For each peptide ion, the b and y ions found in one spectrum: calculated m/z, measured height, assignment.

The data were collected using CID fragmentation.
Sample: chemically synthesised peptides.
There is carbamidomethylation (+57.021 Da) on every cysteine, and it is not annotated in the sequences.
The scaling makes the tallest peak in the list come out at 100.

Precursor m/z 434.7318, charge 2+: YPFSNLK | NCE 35
147.113 : 3 y1
231.140 : 1 y4^2+
260.197 : 1 y2
261.123 : 15 b2
304.674 : 5 y5^2+
353.200 : 100 y6^2+
374.240 : 1 y3
408.192 : 2 b3
461.272 : 9 y4
495.224 : 1 b4
608.340 : 60 y5
609.267 : 14 b5
705.393 : 32 y6
722.351 : 3 b6

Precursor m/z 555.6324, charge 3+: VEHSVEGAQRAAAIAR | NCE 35
175.119 : 2 y1
180.124 : 1 y3^2+
227.108 : 1 b4^2+
229.118 : 4 b2
246.156 : 1 y2
251.161 : 1 y5^2+
341.164 : 1 b6^2+
359.240 : 1 y3
364.730 : 1 y7^2+
366.177 : 13 b3
405.193 : 1 b8^2+
428.759 : 1 y8^2+
430.277 : 2 y4
453.209 : 6 b4
464.278 : 3 y9^2+
469.222 : 1 b9^2+
492.789 : 30 y10^2+
501.314 : 2 y5
547.273 : 7 b10^2+
552.278 : 1 b5
557.310 : 1 y11^2+
572.352 : 2 y6
582.791 : 2 b11^2+
606.844 : 31 y12^2+
618.310 : 2 b12^2+
650.360 : 100 y13^2+
653.829 : 3 b13^2+
681.320 : 4 b6
710.371 : 10 b14^2+
718.889 : 61 y14^2+
728.453 : 1 y7
738.342 : 1 b7
745.889 : 2 b15^2+
783.411 : 5 y15^2+
809.379 : 1 b8
856.511 : 1 y8
927.548 : 1 y9
937.437 : 1 b9
984.570 : 1 y10

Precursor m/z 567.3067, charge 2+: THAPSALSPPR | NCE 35
175.119 : 1 y1
239.114 : 35 b2
272.172 : 1 y2
283.140 : 1 b6^2+
285.174 : 1 y5^2+
310.151 : 47 b3
339.682 : 1 b7^2+
364.208 : 1 y7^2+
369.224 : 8 y3
383.198 : 1 b8^2+
407.204 : 1 b4
412.735 : 1 y8^2+
448.253 : 4 y9^2+
456.257 : 8 y4
494.236 : 2 b5
516.783 : 8 y10^2+
569.341 : 1 y5
640.378 : 1 y6
678.357 : 4 b7
727.410 : 2 y7
765.389 : 6 b8
824.462 : 100 y8
862.442 : 1 b9
895.500 : 62 y9
959.495 : 1 b10

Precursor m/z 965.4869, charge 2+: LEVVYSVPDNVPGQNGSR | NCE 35
319.172 : 1 y3
342.202 : 1 b3
433.215 : 1 y4
441.271 : 2 b4
464.733 : 1 y9^2+
522.247 : 1 y10^2+
561.274 : 1 y5
570.773 : 1 y11^2+
604.334 : 3 b5
618.295 : 1 y6
620.307 : 1 y12^2+
663.823 : 1 y13^2+
691.366 : 5 b6
715.348 : 38 y7
745.355 : 7 y14^2+
790.435 : 25 b7
794.889 : 2 y15^2+
814.417 : 3 y8
844.424 : 1 y16^2+
887.487 : 1 b8
908.945 : 1 y17^2+
928.460 : 3 y9
1002.514 : 1 b9
1043.486 : 1 y10
1116.557 : 2 b10
1140.539 : 100 y11
1215.626 : 21 b11
1239.608 : 7 y12
1312.678 : 1 b12
1326.640 : 12 y13
1369.700 : 1 b13
1489.703 : 5 y14
1497.758 : 1 b14
1588.771 : 1 y15
1611.801 : 1 b15
1668.823 : 1 b16
1687.840 : 1 y16
1755.855 : 1 b17